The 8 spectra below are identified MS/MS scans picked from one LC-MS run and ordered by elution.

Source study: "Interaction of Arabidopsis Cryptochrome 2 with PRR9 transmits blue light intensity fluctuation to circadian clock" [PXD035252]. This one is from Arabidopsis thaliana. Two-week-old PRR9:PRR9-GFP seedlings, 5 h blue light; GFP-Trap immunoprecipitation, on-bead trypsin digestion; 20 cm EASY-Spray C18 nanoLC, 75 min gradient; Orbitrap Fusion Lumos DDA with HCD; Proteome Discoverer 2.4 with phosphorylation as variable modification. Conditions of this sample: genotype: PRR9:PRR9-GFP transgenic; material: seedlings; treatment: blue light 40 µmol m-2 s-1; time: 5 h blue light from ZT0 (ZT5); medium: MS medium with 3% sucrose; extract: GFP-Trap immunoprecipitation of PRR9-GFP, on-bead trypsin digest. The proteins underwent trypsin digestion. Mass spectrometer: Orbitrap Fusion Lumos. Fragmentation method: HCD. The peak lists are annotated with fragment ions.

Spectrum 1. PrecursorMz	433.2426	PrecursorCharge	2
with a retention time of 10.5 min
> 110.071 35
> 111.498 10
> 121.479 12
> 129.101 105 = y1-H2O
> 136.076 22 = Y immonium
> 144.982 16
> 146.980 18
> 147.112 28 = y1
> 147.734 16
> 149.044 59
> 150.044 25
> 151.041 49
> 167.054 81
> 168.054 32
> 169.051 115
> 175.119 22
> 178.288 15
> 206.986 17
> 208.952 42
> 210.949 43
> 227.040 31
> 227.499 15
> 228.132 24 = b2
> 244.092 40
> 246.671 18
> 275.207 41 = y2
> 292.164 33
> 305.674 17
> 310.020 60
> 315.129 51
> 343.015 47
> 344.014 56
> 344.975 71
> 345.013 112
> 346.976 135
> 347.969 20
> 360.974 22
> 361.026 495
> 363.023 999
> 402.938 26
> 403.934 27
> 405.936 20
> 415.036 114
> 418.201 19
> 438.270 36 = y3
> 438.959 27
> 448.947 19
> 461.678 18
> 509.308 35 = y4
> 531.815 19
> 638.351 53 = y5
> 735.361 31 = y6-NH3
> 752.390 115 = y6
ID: INEAYKK (90%)
Bond coverage: 6 of 6
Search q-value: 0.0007
Stretches of unproven order: none

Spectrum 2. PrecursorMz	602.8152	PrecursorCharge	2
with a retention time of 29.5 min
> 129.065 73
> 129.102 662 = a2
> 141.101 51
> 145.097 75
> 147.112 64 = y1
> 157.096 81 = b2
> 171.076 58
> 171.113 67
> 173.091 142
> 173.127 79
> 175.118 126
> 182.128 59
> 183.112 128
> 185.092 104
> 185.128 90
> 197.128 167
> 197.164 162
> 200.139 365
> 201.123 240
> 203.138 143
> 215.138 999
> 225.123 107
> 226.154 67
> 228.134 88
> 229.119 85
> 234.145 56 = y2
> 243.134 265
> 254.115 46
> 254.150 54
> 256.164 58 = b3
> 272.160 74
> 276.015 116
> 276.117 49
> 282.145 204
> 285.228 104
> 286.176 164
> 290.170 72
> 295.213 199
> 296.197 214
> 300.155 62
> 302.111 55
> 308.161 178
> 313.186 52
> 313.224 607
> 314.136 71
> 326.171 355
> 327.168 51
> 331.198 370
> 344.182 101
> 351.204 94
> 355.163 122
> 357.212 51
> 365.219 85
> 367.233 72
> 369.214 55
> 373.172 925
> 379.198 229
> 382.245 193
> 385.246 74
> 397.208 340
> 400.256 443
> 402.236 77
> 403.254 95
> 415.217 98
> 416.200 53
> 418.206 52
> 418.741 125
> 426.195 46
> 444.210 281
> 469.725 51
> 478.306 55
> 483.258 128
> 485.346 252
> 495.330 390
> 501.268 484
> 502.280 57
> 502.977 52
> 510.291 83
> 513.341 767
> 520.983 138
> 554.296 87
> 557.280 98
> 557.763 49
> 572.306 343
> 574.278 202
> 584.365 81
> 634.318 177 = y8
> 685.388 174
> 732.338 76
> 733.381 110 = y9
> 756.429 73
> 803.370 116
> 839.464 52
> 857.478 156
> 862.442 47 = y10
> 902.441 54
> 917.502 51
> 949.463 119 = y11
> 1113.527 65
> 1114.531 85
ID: GVVSEVGGAGGTSK (90%)
Bond coverage: 7 of 13
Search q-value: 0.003
Stretches of unproven order: G1-V2, G7-T12

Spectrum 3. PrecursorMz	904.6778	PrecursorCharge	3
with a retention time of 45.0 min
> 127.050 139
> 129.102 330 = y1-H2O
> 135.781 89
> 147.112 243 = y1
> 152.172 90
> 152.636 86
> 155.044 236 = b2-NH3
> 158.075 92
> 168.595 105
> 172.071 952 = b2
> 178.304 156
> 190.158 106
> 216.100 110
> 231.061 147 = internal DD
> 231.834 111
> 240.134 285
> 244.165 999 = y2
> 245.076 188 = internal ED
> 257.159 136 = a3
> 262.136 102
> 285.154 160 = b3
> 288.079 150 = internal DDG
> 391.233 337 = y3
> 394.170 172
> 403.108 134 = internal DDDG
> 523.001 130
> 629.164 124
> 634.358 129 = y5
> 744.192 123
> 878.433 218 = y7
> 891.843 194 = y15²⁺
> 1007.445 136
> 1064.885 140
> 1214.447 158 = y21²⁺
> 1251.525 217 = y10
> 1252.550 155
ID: GNIGNEDDDGDDDEDEEEDDKFPK (90%)
Bond coverage: 9 of 23
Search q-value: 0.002
Stretches of unproven order: G1-N2, G4-D9, G10-E14, D15-E17, E18-D19, D20-K21

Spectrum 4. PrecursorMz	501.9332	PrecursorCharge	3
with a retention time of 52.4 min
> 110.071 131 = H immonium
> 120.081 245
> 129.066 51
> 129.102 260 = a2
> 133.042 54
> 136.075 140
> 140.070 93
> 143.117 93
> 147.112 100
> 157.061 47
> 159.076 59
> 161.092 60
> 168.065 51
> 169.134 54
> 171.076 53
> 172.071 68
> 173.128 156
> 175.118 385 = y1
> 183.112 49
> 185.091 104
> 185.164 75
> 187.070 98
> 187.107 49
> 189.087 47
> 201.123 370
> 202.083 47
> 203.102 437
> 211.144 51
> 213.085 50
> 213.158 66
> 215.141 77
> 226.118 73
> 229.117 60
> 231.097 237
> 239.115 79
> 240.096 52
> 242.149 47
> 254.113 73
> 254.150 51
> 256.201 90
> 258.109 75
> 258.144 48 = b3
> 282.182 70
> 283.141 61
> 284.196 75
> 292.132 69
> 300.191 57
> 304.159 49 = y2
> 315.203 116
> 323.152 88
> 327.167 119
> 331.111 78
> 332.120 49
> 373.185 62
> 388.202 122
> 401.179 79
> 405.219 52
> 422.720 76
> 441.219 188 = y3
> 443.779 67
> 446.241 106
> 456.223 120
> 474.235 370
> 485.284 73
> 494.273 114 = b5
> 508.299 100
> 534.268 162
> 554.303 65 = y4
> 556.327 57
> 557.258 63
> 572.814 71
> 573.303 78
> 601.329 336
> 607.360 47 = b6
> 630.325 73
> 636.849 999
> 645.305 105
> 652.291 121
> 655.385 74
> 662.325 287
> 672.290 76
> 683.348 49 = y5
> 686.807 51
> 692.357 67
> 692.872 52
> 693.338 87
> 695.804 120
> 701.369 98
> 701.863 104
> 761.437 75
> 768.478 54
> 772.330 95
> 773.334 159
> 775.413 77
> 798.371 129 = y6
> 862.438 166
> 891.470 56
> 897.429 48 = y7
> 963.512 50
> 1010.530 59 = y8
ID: GVTHVIVDEIHER (90%); or TEAGEETLVEIRR as its M+1 isotope (5%)
Different peptides fit this precursor.
Bond coverage: 9 of 12
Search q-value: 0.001
Stretches of unproven order: G1-T3, H4-V5

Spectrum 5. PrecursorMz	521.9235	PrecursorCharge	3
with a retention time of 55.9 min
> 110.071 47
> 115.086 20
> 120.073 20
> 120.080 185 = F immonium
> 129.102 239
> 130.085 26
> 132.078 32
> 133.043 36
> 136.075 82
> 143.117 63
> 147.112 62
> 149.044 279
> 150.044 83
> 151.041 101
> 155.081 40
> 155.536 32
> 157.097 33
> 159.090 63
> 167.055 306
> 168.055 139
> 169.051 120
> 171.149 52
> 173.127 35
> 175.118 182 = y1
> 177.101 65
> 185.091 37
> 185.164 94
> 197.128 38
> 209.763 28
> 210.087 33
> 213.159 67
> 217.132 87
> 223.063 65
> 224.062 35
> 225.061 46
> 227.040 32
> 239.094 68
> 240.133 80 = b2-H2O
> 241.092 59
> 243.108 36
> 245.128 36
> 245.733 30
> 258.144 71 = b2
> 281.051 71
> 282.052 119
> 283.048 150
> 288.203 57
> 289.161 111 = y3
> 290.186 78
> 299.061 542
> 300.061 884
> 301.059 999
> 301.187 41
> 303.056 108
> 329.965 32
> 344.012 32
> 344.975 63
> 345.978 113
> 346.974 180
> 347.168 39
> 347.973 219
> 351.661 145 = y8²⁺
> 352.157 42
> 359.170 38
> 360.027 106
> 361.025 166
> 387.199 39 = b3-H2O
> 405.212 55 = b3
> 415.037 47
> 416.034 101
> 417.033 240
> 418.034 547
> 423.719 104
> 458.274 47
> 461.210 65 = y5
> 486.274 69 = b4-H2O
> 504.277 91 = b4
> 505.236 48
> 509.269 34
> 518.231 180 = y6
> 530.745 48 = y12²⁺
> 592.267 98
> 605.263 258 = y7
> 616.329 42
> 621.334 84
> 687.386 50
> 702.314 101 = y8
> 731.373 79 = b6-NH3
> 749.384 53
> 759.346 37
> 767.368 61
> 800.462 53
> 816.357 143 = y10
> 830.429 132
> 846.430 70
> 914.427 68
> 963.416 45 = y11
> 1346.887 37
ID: EKFVPFGGPSGGDGGR (99%)
Bond coverage: 11 of 15
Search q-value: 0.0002
Stretches of unproven order: E1-K2, G12-D13

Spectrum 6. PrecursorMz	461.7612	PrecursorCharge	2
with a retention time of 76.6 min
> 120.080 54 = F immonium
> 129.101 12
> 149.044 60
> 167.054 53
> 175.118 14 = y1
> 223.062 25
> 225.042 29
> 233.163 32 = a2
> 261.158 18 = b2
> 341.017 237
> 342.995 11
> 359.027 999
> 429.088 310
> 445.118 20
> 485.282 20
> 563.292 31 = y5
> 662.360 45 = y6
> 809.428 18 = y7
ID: IFVGPFSR (90%)
Bond coverage: 4 of 7
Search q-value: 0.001
Stretches of unproven order: G4-S7

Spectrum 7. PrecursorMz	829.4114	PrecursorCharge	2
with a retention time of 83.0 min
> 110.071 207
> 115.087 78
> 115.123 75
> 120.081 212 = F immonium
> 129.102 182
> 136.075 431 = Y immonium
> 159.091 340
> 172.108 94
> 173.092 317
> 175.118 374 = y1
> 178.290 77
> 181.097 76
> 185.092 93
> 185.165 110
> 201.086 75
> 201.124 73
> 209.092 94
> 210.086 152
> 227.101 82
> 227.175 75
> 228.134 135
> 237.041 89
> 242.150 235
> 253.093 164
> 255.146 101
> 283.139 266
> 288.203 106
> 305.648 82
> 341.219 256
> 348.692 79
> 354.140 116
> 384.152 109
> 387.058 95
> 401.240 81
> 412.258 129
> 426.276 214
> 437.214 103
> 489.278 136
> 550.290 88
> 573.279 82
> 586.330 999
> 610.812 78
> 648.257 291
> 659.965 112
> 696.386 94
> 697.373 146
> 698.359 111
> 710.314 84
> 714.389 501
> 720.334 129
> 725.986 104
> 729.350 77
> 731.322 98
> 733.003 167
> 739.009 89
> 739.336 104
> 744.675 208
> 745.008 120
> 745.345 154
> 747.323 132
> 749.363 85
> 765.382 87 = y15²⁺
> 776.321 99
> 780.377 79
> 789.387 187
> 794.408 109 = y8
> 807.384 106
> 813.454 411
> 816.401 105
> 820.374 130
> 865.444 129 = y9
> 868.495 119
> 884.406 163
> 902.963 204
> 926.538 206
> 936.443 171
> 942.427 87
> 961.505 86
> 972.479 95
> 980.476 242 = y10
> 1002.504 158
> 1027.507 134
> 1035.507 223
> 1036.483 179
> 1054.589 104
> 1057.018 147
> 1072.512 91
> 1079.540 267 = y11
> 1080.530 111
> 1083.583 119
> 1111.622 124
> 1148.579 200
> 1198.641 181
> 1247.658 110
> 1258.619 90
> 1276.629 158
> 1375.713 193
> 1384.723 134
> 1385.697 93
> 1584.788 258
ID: QTYSVVDAASASVFGR (90%)
Bond coverage: 6 of 15
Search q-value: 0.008
Stretches of unproven order: T2-V5, A9-G15

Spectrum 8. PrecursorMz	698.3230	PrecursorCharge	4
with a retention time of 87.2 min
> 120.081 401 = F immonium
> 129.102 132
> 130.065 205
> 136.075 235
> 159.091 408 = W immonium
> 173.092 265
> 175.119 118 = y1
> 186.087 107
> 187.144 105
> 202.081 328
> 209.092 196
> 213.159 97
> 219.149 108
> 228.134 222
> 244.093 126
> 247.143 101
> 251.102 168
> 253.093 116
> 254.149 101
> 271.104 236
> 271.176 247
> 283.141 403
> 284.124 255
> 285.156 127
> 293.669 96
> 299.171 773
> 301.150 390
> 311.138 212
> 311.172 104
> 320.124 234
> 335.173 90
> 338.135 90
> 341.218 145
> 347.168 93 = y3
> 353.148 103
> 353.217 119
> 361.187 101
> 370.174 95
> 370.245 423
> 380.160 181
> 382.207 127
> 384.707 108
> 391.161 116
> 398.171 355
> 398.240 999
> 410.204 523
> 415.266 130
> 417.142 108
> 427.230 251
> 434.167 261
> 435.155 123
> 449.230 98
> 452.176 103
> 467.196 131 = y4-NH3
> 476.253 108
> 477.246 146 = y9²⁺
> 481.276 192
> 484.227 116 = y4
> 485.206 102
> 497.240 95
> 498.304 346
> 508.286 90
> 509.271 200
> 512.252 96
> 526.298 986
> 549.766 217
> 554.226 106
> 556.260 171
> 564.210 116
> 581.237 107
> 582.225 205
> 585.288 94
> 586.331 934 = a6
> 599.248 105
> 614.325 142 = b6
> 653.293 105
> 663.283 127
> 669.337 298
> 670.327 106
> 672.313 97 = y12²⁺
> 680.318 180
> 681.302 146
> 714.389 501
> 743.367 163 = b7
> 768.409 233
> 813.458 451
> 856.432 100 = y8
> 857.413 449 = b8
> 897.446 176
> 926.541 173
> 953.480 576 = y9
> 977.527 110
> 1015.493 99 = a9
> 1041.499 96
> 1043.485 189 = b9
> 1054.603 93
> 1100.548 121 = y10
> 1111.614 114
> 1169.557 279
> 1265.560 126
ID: RGADTLENWLC[+57.0215]MNEFPATSIHGDR (90%)
Bond coverage: 11 of 23
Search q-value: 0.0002
Stretches of unproven order: R1-L6, L10-M12, N13-E14, A17-I20, G22-D23